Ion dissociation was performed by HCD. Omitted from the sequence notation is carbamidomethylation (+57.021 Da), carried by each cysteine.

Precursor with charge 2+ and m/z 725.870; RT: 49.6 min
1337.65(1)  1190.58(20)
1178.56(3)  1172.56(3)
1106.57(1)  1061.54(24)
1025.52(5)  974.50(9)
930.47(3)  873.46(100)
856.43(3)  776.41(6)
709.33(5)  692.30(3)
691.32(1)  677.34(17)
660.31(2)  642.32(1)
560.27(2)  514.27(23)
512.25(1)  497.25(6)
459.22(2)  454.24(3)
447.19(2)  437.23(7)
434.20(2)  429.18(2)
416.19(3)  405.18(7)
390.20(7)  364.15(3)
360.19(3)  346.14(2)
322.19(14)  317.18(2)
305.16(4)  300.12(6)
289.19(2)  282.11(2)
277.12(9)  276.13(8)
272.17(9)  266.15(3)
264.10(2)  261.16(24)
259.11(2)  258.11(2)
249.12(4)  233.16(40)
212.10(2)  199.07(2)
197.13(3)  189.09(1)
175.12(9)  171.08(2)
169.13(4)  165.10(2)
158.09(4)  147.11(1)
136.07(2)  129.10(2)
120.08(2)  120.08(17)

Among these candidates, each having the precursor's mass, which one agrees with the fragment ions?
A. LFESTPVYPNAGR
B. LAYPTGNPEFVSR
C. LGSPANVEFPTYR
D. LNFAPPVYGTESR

Chosen: A (LFESTPVYPNAGR). How many b and y ions does each candidate match? 12 for A, 2 for B, 3 for C and 2 for D.

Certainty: confident, 99%
Matched peaks:
* 120.08 = F immonium
* 136.07 = Y immonium
* 158.09 = y1-NH3
* 169.13 = int PV-CO
* 171.08 = int ST-H2O
* 175.12 = y1
* 189.09 = int ST
* 197.13 = int PV
* 212.10 = int PN
* 233.16 = a2
* 249.12 = int FE-CO
* 259.11 = int FE-H2O
* 261.16 = b2
* 277.12 = int FE
* 346.14 = int FES-H2O
* 360.19 = int PVY
* 364.15 = int FES
* 390.20 = b3
* 437.23 = y8^2
* 459.22 = b4-H2O
* 497.25 = y5-NH3
* 514.27 = y5
* 560.27 = b5-H2O
* 660.31 = y6-NH3
* 677.34 = y6
* 776.41 = y7
* 856.43 = y8-NH3
* 873.46 = y8
* 974.50 = y9
* 1061.54 = y10
* 1172.56 = y11-H2O
* 1190.58 = y11
* 1337.65 = y12